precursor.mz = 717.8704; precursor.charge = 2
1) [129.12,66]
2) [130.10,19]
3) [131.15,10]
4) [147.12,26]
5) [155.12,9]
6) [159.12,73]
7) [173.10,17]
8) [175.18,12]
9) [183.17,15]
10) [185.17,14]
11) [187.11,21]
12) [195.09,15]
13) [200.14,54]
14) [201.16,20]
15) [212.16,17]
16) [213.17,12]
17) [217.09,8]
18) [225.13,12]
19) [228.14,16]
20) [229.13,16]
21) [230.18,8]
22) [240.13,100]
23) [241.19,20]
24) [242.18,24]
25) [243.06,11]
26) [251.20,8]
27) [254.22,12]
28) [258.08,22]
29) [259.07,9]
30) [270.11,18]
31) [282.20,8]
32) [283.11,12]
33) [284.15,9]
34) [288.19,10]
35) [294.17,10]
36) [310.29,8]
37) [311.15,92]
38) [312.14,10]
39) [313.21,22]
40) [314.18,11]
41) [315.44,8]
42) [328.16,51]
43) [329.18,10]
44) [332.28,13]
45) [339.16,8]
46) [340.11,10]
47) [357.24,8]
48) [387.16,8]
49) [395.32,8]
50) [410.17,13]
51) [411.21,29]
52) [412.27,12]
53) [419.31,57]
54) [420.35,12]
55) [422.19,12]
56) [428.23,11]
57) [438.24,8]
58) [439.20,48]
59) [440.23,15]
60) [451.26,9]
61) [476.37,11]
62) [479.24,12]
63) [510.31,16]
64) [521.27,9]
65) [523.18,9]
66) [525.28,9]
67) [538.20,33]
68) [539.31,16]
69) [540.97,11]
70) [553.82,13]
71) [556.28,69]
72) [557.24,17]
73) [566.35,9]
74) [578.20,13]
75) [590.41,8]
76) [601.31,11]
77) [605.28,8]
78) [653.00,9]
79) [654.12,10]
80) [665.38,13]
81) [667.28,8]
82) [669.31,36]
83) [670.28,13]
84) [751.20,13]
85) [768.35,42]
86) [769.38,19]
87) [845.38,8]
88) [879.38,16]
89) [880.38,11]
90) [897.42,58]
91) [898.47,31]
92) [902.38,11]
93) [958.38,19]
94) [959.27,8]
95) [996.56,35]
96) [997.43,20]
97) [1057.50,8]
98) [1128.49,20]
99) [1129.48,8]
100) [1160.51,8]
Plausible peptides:
1. [-17.0265]-QQAQVEVIHSGQK (99%)
Explained intensity: 49%; Cleavages seen: 11 of 12; Source protein: Intermembrane lipid transfer protein VPS13C (Vps13c, Q8BX70); Protein's organism: Mus musculus
Marked peaks: 147.12: y1; 332.28: y3; 419.31: y4; 556.28: y5; 669.31: y6; 768.35: y7; 897.42: y8; 996.56: y9; 240.13: b2; 311.15: b3; 439.20: b4; 538.20: b5; 667.28: b6; 879.38: b8; 1160.51: b11; 129.12: y1-H2O; 294.17: b3-NH3; 422.19: b4-NH3; 521.27: b5-NH3; 212.16: a2; 283.11: a3; 411.21: a4; 510.31: a5; 420.35: y4 M+1; 440.23: b4 M+1; 557.24: y5 M+1; 670.28: y6 M+1; 769.38: y7 M+1; 880.38: b8 M+1; 898.47: y8 M+1; 997.43: y9 M+1

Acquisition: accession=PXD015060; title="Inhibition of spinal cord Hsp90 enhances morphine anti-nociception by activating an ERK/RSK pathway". Sampled organism(s): Mus musculus. The sample: material: spinal cord lysate; extract: SDS-PAGE gel slice, in-gel trypsin digest. MS used: Orbitrap Fusion Lumos. Fragment m/z values are accurate only to about 0.5.